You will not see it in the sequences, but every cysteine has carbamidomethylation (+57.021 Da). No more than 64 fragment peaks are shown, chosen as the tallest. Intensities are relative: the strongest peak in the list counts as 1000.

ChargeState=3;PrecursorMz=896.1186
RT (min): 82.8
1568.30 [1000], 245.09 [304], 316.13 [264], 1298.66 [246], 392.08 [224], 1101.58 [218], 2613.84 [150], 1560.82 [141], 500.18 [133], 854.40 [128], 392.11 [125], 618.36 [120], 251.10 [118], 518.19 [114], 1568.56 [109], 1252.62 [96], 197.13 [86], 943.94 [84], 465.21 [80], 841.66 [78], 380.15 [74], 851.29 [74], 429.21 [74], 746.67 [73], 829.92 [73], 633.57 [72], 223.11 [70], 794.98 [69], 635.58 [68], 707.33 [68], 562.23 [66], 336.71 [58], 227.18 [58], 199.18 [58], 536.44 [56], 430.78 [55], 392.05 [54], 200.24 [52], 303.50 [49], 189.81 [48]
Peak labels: y5 (618.36) | y10 (1101.58) | b2 (245.09) | b3 (316.13) | b5 (518.19) | b5-H2O (500.18)
Putative IDs:
1) FN[Ammonia-loss]ASDITEVVFEHLSPAIDKDSIR, 40%
2) other, 60%

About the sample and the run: Sample species: Schistosoma mansoni. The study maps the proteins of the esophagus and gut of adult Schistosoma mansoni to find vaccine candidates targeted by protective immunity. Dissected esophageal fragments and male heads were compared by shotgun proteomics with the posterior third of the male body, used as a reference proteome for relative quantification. Sample conditions: material: esophageal fragment; time: adult, 45 days after mouse infection. The digesting enzyme was trypsin.